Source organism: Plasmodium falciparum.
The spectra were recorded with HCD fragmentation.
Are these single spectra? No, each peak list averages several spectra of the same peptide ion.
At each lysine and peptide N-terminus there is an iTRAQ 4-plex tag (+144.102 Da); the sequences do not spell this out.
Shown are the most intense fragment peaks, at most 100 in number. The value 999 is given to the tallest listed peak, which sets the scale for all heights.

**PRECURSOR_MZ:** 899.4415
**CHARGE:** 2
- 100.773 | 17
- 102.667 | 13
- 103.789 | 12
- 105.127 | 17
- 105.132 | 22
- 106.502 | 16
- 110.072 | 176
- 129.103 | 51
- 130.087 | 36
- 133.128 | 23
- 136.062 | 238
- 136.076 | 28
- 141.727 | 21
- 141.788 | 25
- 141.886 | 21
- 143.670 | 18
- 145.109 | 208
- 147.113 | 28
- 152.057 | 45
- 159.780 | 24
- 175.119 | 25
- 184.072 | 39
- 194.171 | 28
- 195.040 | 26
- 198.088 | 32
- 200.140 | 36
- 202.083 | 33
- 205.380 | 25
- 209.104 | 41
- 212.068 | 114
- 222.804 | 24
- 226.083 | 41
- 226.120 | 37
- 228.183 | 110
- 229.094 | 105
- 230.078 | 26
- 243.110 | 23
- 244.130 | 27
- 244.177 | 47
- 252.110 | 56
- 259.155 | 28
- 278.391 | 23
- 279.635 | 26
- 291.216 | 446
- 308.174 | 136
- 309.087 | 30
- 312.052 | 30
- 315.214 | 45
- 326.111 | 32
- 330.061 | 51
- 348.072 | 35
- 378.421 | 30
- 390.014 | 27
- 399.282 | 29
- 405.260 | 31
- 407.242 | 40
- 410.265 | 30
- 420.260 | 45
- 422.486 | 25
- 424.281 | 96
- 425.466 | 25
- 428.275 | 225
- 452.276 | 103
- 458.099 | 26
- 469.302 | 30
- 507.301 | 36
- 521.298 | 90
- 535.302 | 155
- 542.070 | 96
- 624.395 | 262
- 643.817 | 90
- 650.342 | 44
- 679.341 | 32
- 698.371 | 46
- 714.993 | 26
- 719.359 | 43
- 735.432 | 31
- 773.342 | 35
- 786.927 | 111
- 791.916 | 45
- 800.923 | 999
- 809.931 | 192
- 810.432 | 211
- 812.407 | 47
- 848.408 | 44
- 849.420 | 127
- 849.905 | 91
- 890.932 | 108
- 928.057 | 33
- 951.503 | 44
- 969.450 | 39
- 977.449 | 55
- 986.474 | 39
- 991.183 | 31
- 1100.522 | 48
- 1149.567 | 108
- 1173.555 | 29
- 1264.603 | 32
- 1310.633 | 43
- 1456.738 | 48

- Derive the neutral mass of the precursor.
  A neutral mass of 1796.868 Da follows from (m/z − 1.00728) × 2.

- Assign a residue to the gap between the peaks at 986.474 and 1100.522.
  The peaks are 114.048 apart, matching asparagine (N) with residue mass 114.043.

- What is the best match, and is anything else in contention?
  YVQYNHNNNSEK (confidence 0.99)

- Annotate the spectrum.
  291.216 [y1+], 420.260 [y2+], 849.420 [y6+], 986.474 [y7+], 1100.522 [y8+], 308.174 [b1+], 407.242 [b2+], 535.302 [b3+], 698.371 [b4+], 812.407 [b5+], 969.450 [y7-NH3+], 890.932 [prec-NH3++], 110.072 [imm(H)], 136.076 [imm(Y)], 145.109 [cleaved tag]